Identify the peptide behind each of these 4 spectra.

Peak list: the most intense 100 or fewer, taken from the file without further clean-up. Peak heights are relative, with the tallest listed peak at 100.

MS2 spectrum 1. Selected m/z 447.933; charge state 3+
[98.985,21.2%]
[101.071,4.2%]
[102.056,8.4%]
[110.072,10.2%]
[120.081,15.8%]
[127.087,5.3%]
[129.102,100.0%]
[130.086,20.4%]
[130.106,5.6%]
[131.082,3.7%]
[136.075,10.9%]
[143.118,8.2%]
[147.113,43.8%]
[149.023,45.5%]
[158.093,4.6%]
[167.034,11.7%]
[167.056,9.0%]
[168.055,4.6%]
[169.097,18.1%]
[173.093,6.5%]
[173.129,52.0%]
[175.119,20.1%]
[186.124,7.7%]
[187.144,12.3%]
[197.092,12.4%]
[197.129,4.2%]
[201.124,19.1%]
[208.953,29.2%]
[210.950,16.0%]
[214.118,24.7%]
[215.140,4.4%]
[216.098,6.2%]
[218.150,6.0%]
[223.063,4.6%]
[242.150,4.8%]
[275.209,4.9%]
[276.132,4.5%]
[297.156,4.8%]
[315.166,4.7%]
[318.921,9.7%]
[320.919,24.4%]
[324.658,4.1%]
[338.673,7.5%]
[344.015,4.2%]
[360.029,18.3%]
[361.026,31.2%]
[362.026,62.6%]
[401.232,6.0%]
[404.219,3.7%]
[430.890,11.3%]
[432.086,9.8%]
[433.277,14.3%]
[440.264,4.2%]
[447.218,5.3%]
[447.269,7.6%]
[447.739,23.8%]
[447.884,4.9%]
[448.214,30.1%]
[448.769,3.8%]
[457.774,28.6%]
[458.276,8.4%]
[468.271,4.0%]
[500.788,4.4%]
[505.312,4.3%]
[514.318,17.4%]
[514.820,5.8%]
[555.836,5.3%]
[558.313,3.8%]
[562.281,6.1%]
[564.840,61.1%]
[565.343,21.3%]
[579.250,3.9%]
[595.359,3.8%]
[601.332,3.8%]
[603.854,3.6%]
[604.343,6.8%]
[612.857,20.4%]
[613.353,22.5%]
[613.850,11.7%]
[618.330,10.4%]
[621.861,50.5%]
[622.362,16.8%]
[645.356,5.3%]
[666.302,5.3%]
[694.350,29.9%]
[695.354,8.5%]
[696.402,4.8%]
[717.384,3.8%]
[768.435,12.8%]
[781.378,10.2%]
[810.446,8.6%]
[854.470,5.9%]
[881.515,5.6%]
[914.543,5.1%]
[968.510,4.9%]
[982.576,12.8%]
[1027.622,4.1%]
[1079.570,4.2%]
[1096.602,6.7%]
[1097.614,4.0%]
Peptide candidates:
1. VNTLIRPDGTKK, probability 99%
Matched intensity: 40% | Order taken from the database: P7-D8, G9-T10
Fragment assignments: 129.102 y1-H2O+, 130.086 y1-NH3+, 130.106 y1-H2O+ 13C, 147.113 y1+, 186.124 a2+, 197.092 b2-NH3+, 214.118 b2+, 275.209 y2+, 297.156 b3-H2O+, 315.166 b3+, 401.232 y7++, 433.277 y4+, 457.774 y8++, 458.276 y8++ 13C, 505.312 y9-H2O++, 514.318 y9++, 514.820 y9++ 13C, 555.836 y10-H2O++, 564.840 y10++, 565.343 y10++ 13C, 612.857 y11-H2O++, 613.353 y11-NH3++, 613.850 y11-NH3++ 13C, 621.861 y11++, 622.362 y11++ 13C, 645.356 y6+, 914.543 y8+, 1027.622 y9+

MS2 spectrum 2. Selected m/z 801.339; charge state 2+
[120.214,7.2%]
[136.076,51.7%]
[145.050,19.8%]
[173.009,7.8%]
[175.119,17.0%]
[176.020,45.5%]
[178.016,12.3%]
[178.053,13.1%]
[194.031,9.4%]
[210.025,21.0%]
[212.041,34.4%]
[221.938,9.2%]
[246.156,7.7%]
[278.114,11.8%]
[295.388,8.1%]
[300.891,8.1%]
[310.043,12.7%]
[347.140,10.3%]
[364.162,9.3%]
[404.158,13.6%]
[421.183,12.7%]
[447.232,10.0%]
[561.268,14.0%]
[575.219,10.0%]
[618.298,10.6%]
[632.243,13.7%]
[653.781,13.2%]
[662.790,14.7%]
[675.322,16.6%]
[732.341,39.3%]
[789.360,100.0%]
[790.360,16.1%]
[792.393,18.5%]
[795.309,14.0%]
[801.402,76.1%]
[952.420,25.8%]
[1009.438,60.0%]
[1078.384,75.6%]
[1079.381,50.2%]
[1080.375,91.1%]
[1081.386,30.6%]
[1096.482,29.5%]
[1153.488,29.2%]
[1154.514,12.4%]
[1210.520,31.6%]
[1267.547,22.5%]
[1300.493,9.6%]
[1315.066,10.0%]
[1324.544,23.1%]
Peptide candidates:
1. GGYGGGGSGYGGGGGGGGSAR, probability 99%
Matched intensity: 48% | Order taken from the database: G1-Y3, G17-S19
Fragment assignments: 136.076 immonium Y, 175.119 y1+, 246.156 y2+, 278.114 b3+, 447.232 y5+, 561.268 y7+, 575.219 b8-H2O+, 618.298 y8+, 632.243 b9-H2O+, 653.781 y18-H2O++, 662.790 y18++, 675.322 y9+, 732.341 y10+, 789.360 y11+, 790.360 y11+ 13C, 795.309 b10-H2O+, 952.420 y12+, 1009.438 y13+, 1096.482 y14+, 1153.488 y15+, 1210.520 y16+, 1267.547 y17+, 1324.544 y18+

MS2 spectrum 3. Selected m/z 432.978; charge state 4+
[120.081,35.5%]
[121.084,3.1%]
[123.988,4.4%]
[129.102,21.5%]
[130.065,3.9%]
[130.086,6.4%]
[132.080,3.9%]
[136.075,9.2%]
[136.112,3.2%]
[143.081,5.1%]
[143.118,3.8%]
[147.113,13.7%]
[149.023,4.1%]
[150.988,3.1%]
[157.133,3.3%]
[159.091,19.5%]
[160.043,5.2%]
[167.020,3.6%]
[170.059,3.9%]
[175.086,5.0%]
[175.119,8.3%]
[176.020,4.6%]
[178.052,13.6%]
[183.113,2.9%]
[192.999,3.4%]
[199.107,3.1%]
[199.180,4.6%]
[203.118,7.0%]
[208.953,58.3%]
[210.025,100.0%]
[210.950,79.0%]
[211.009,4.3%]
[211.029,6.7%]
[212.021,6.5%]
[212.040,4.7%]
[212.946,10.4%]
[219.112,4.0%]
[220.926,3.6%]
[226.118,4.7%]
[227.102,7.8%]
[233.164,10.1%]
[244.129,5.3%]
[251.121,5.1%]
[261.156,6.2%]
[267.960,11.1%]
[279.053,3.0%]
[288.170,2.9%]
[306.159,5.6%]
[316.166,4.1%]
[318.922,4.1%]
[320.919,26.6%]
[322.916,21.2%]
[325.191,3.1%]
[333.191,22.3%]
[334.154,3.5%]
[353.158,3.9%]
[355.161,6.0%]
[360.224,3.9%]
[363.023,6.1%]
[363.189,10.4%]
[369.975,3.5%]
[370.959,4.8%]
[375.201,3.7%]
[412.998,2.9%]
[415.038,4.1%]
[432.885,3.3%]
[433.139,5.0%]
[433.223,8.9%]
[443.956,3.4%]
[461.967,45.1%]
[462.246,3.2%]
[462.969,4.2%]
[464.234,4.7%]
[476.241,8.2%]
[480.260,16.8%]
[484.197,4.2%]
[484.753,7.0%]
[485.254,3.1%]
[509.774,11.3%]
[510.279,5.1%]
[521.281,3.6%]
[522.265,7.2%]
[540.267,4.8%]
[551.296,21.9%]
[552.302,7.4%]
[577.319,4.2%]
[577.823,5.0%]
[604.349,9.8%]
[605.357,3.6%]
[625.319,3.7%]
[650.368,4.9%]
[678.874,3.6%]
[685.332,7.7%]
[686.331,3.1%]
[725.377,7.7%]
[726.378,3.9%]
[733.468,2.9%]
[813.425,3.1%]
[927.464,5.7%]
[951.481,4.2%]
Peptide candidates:
1. LKSHQMPEQVAFWK, probability 99%
Matched intensity: 26% | Order taken from the database: L1-M6, P7-E8
Fragment assignments: 120.081 immonium F, 121.084 immonium F 13C, 129.102 y1-H2O+, 130.086 y1-NH3+, 147.113 y1+, 159.091 immonium W, 316.166 y2-NH3+, 333.191 y2+, 353.158 int(SHQ), 355.161 int(PEQ), 363.189 b6++, 462.246 y3-H2O+, 476.241 b8++, 480.260 y3+, 484.197 int(SHQM), 540.267 b9++, 551.296 y4+, 552.302 y4+ 13C, 577.319 b5-NH3+, 625.319 b11++, 650.368 y5+, 725.377 b6+, 726.378 b6+ 13C, 951.481 b8+

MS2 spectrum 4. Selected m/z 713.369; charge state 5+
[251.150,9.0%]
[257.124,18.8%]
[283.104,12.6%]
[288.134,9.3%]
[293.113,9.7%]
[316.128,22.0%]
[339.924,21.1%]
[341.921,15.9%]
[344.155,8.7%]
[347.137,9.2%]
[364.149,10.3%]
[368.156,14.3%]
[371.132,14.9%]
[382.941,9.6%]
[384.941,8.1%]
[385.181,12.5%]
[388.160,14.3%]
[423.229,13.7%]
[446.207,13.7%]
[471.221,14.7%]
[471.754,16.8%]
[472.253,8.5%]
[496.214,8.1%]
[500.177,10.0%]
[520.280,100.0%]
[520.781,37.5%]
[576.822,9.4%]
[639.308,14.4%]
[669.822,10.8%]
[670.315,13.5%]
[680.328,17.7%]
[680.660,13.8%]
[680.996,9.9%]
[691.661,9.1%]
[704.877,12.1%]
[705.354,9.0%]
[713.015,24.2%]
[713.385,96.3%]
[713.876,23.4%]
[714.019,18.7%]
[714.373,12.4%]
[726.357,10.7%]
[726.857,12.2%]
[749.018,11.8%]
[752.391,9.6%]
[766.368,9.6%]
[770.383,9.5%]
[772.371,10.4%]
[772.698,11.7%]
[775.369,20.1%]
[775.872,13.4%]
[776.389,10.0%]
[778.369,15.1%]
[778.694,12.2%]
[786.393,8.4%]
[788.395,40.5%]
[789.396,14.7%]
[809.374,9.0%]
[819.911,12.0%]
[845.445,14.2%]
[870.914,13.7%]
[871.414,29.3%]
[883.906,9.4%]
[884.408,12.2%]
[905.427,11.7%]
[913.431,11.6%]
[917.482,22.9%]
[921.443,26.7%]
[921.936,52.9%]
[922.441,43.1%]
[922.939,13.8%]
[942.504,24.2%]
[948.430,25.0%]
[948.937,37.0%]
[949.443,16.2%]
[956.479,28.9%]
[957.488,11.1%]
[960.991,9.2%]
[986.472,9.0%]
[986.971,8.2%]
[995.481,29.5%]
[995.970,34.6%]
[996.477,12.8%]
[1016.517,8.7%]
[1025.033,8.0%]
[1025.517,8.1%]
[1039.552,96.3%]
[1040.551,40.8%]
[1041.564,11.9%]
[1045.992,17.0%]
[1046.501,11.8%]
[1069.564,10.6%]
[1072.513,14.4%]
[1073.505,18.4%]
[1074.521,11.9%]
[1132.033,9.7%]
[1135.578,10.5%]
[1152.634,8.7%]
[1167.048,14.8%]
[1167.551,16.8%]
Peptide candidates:
1. LGFPGTTNPAIQSMVQQQQQQQLPPPQSETRK, probability 90%
Matched intensity: 32% | Order taken from the database: L1-N8, P9-A10, Q12-V15, P26-K32
Fragment assignments: 347.137 int(QSM), 385.181 int(QQQ), 423.229 y7++, 446.207 int(QSMV), 471.221 int(PGTTN), 471.754 y8++, 472.253 y8++ 13C, 520.280 y9++, 520.781 y9++ 13C, 576.822 y10++, 704.877 y12++, 770.383 b8-H2O+, 788.395 b8+, 789.396 b8+ 13C, 845.445 y7+, 942.504 y8+, 956.479 b10+, 957.488 b10+ 13C, 960.991 y16++, 1016.517 y17-NH3++, 1025.033 y17++, 1039.552 y9+, 1040.551 y9+ 13C, 1069.564 b11+, 1152.634 y10+

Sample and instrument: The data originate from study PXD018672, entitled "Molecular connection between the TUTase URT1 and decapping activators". Organism: Arabidopsis thaliana. Peptides were produced with trypsin as the protease.